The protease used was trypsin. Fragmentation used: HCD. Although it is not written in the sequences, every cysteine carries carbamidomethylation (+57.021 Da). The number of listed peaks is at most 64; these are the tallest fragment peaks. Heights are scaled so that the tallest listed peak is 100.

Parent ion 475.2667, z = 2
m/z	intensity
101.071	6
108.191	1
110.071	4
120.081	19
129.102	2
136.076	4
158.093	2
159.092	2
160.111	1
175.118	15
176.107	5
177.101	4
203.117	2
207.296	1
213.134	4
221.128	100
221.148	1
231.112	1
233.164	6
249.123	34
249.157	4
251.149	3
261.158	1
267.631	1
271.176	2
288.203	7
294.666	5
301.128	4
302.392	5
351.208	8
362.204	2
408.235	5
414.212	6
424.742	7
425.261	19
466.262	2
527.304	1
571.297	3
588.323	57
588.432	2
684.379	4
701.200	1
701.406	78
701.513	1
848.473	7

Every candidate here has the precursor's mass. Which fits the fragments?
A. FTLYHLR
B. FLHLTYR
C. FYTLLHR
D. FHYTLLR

The answer is A. How many b and y ions match? 9 for A, 2 for B, 2 for C and 2 for D.

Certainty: good
Alternatives: TFLYHLR [speculative]
Annotation for the leading candidate: 110.071 = immonium H | 120.081 = immonium F | 136.076 = immonium Y | 158.093 = y1-NH3+ | 175.118 = y1+ | 221.128 = a2+ | 231.112 = b2-H2O+ | 249.123 = b2+ | 251.149 = int HL | 271.176 = y2-NH3+ | 288.203 = y2+ | 294.666 = y4++ | 301.128 = int YH | 351.208 = y5++ | 362.204 = b3+ | 408.235 = y3-NH3+ | 414.212 = int LYH | 425.261 = y3+ | 466.262 = precursor-H2O++ | 527.304 = int LYHL | 571.297 = y4-NH3+ | 588.323 = y4+ | 684.379 = y5-NH3+ | 701.406 = y5+